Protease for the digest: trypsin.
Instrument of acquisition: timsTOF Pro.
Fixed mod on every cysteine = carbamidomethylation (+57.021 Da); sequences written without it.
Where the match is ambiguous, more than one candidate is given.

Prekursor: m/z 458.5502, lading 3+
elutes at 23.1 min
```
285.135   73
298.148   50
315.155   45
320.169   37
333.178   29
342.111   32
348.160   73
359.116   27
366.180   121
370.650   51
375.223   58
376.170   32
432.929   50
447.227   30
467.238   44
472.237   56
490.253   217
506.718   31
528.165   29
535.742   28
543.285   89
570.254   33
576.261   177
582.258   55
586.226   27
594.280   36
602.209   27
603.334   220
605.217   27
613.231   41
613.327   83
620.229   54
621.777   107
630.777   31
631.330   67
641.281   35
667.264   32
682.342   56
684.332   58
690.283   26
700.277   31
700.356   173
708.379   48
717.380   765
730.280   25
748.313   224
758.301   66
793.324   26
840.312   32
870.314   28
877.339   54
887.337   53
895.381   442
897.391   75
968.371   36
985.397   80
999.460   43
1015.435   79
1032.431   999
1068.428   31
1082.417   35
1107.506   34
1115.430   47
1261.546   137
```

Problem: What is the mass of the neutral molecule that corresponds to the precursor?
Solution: Multiplying (m/z − 1.00728) by 3 gives a neutral mass of 1372.629 Da.

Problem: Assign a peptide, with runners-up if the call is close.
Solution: IEVHFGDENGEK - very strong, 99%

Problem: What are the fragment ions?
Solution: 1032.43 = y9; 895.38 = y8; 748.31 = y7; 576.26 = y5; 366.18 = int. EVH; 621.78 = y11-H2O++; 630.78 = y11++; 447.23 = y4; 333.18 = y3

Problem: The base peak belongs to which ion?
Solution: The peak at m/z 1032.431 is the ion y9, which here means the last 9 residues (HFGDENGEK), charge 1+.

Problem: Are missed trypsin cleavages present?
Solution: Zero.

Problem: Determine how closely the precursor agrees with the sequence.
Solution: +2.1 ppm, based on a calculated m/z of 458.5492.